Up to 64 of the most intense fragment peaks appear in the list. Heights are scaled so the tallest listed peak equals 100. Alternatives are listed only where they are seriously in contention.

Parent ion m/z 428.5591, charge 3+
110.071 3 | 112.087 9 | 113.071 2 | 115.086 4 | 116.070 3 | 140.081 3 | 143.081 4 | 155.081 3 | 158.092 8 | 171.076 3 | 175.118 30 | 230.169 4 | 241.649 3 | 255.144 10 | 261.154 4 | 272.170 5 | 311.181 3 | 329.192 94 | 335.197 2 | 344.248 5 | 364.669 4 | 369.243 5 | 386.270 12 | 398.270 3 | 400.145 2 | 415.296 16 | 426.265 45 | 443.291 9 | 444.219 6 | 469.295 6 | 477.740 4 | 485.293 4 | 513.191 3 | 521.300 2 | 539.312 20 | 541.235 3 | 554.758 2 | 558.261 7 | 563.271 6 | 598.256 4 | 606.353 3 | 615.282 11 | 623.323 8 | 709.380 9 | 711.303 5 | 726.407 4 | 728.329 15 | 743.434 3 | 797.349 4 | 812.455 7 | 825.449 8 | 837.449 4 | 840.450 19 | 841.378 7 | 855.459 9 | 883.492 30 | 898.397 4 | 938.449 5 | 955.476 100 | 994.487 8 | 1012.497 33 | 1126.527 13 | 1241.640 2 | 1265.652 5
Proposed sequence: (tmt)-RGP(ox)P(ox)GNDGPR, 90%
PTMs: a TMT 6/10/11-plex tag on the N-terminus, oxidation on P3 and oxidation on P4
Calculated mass: 1282.6581 Da
Cleavages seen: 9 of 9
Neutral mass: 1282.655 Da
Order not shown by the fragments: none
Explained peaks:
| m/z | ion |
|---|---|
| 175.118 | y1 |
| 272.170 | y2 |
| 329.192 | y3 |
| 444.219 | y4 |
| 558.261 | y5 |
| 615.282 | y6 |
| 728.329 | y7 |
| 364.669 | y7++ |
| 841.378 | y8 |
| 898.397 | y9 |
| 386.270 | b1 |
| 443.291 | b2 |
| 335.197 | b4++ |
| 726.407 | b5 |
| 840.450 | b6 |
| 955.476 | b7 |
| 1012.497 | b8 |
| 158.092 | y1-NH3 |
| 255.144 | y2-NH3 |
| 311.181 | y3-H2O |
| 541.235 | y5-NH3 |
| 598.256 | y6-NH3 |
| 711.303 | y7-NH3 |
| 426.265 | b2-NH3 |
| 539.312 | b3-NH3 |
| 709.380 | b5-NH3 |
| 938.449 | b7-NH3 |
| 994.487 | b8-H2O |
| 415.296 | a2 |
| 812.455 | a6 |
| 143.081 | GP(ox)-CO internal |
| 155.081 | GP internal |
| 171.076 | GP(ox) internal |
| 400.145 | P(ox)GND internal |
| 513.191 | P(ox)P(ox)GND internal |
| 112.087 | imm(R-NH3) |
| 230.169 | whole tag |

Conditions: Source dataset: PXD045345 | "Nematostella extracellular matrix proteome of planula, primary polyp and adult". Sample source (organism): Nematostella vectensis. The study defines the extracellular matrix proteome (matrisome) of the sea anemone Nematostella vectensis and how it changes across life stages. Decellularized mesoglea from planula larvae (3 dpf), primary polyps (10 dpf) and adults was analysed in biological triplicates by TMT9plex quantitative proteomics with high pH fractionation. Sample details: material: decellularized mesoglea (extracellular matrix). Protein cleavage by trypsin. Measured on Q Exactive.